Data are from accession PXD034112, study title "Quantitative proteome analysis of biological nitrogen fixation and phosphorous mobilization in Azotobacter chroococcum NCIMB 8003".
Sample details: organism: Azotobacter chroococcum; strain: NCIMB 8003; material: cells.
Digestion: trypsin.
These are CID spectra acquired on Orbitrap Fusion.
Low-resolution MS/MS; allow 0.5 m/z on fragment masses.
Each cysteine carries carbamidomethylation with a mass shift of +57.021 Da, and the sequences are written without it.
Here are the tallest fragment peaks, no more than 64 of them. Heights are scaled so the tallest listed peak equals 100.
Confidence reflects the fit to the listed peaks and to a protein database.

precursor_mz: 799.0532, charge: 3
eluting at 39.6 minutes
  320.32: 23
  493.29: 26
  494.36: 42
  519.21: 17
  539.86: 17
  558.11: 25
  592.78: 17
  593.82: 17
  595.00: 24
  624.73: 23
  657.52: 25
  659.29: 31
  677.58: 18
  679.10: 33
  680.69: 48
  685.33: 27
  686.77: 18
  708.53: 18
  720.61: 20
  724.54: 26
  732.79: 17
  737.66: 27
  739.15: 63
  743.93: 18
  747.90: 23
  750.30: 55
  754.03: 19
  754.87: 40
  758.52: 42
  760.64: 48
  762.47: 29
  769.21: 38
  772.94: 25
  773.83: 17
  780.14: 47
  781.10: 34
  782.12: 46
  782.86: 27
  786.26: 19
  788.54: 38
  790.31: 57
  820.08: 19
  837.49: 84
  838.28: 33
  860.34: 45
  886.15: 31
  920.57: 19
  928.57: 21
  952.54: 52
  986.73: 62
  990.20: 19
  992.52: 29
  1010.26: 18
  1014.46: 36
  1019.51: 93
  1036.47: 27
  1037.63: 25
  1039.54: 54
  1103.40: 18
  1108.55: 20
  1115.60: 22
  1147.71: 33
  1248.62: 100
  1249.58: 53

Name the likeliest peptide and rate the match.
YRLPEVTCKPDAQSAADCTGR (confidence 99%)

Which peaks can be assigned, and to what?
m/z 493.29: y4
m/z 750.30: y7
m/z 837.49: y8
m/z 1036.47: y10
m/z 519.21: y10²⁺
m/z 1248.62: y12
m/z 624.73: y12²⁺
m/z 769.21: y14²⁺
m/z 320.32: b2
m/z 659.29: b5
m/z 758.52: b6
m/z 1019.51: b8
m/z 1147.71: b9
m/z 680.69: b11²⁺
m/z 780.14: b13²⁺
m/z 1249.58: y12 isotope

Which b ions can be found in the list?
b2, b5, b6, b8, b9, b11 and b13.

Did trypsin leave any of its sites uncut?
1 skipped, after R2.